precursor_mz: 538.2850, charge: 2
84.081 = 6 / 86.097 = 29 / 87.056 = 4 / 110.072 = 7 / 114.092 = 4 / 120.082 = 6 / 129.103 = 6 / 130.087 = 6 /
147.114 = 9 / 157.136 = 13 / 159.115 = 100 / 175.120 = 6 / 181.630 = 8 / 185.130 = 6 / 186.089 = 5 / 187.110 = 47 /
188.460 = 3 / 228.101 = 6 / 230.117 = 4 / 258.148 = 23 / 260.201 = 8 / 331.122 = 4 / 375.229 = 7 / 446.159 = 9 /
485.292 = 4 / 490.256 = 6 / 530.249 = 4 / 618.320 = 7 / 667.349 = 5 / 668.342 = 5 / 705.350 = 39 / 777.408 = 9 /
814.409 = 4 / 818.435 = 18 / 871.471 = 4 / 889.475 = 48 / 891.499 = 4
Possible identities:
1. VSAVNESEIK (90%)
Mods: none
Chemical formula: C45H78N12O18
Bonds covered: 4 of 9
Identified fragments:
84.081  K-NH3 immonium
86.097  L/I immonium
87.056  N immonium
129.103  y1-H2O
130.087  y1-NH3
147.114  y1
159.115  a2
187.110  b2
258.148  b3
260.201  y2
818.435  y7
871.471  y8-H2O
889.475  y8

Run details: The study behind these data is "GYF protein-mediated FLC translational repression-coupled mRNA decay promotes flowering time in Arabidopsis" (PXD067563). The origin of the sample is Arabidopsis thaliana. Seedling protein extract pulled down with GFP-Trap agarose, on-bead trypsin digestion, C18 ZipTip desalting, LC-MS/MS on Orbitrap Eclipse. Sample details: material: seedlings; time: 1 week old; genotype: wild type; treatment: GFP-Trap pull-down; extract: GFP-Trap immunoprecipitate, on-bead digest. Digested with trypsin. Fragmentation by HCD; spectra measured on Orbitrap Eclipse.